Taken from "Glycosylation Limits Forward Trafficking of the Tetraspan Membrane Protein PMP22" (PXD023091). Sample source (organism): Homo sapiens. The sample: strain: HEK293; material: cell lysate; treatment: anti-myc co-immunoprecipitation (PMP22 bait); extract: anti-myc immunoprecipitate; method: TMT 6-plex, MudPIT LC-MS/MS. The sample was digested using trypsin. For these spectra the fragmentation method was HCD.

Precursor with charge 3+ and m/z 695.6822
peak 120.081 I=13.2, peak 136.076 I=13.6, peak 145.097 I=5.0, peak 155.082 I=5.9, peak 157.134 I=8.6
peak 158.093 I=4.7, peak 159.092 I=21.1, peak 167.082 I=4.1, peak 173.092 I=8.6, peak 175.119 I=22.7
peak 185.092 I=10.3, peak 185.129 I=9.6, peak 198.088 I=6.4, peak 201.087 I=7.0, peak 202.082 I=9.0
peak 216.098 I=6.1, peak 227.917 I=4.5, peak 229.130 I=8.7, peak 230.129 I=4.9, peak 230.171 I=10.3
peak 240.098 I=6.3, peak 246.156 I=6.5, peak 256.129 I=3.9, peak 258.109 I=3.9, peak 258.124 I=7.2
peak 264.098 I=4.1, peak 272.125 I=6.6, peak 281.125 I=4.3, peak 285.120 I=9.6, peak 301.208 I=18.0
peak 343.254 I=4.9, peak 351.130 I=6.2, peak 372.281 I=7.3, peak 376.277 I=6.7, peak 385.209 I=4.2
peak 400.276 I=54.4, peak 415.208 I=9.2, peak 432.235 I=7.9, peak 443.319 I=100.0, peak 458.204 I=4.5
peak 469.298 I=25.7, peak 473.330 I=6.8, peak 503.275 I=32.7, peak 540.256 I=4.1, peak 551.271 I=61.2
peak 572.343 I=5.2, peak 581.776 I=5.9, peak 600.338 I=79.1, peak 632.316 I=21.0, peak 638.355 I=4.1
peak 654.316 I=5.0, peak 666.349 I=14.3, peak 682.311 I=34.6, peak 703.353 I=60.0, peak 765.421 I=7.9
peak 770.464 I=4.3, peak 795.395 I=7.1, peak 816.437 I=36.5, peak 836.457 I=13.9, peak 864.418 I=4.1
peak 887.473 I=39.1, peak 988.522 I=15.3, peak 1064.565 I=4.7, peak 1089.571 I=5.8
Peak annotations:
internal TA-CO: 145.097
internal TA-H2O: 155.082
internal AI-CO: 157.134
y1-NH3: 158.093
Imm-W: 159.092
internal TA: 173.092
y1: 175.119
internal AI: 185.129
internal NT-H2O: 198.088
internal AE: 201.087
internal SN: 202.082
internal NT: 216.098
y2-NH3: 229.130
internal AW-CO: 230.129
tag ion: 230.171
y2: 246.156
internal AW: 258.124
internal AEA: 272.125
b1: 301.208
a2: 372.281
internal AIAE: 385.209
b2: 400.276
y3-NH3: 415.208
y3: 432.235
internal AEAW: 458.204
y4: 503.275
b3: 551.271
y5: 632.316
a4: 654.316
b4: 682.311
y6: 703.353
b5: 795.395
y7: 816.437
b6-H2O: 864.418
y8: 887.473
y9: 988.522
y10: 1089.571
Peptide candidates:
- (tmt)-AVC(triox)MLSNTTAIAEAWAR (90%)
Share of listed intensity explained: 61%
Bonds covered: 15 of 16
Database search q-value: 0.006
Residues whose order the peaks leave open: S6-N7